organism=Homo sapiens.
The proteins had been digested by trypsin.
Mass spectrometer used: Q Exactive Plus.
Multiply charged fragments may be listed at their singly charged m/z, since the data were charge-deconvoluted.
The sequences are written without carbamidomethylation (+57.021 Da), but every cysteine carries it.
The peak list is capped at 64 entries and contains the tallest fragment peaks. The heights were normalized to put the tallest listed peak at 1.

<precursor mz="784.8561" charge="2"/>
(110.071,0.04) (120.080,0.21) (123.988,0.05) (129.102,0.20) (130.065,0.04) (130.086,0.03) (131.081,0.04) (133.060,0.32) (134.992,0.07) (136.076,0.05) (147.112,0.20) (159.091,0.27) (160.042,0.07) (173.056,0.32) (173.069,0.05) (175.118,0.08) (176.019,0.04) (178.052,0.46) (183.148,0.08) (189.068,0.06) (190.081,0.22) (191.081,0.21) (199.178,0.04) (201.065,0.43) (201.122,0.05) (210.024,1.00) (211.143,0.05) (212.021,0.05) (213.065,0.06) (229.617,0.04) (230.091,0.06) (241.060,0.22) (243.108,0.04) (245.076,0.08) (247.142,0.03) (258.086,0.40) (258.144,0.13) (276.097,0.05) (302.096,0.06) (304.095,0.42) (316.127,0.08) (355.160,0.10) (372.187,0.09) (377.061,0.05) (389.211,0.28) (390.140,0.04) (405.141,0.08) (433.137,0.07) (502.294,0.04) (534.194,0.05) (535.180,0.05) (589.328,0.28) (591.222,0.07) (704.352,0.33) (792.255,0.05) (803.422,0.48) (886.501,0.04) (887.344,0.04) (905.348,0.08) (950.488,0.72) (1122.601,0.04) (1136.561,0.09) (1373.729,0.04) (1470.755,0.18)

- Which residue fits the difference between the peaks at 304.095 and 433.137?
  Observed 129.042, residue mass 129.043, matched to glutamate (E).

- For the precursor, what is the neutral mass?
  1567.698 Da, the result of (m/z minus 1.00728) times 2.

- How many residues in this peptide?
  Its length is 13 residues.

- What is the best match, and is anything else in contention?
  MGDEWFVDSLNQK (confident, 99%)

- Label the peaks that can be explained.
  y8 (950.488); y7 (803.422); b3 (304.095); y6 (704.352); y5 (589.328); y3 (389.211); immonium W (159.091); immonium F (120.080); y1-H2O (129.102); y1 (147.112); y2-NH3 (258.144); y3-NH3 (372.187); y9 (1136.561); a4 (405.141); b4 (433.137); int(GDE) (302.096); b2 (189.068); a3 (276.097); y4 (502.294); y1-NH3 (130.086)

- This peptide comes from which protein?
  Lysosomal protective protein (CTSA, P10619), residues 406 to 418.

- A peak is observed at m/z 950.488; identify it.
  Ion: y8. m/z: 950.488. Corresponds to the last 8 residues (FVDSLNQK), charge 1+.

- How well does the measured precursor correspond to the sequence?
  The error is 0.0 ppm, given a calculated m/z of 784.8561.

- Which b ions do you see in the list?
  b2, b3 and b4.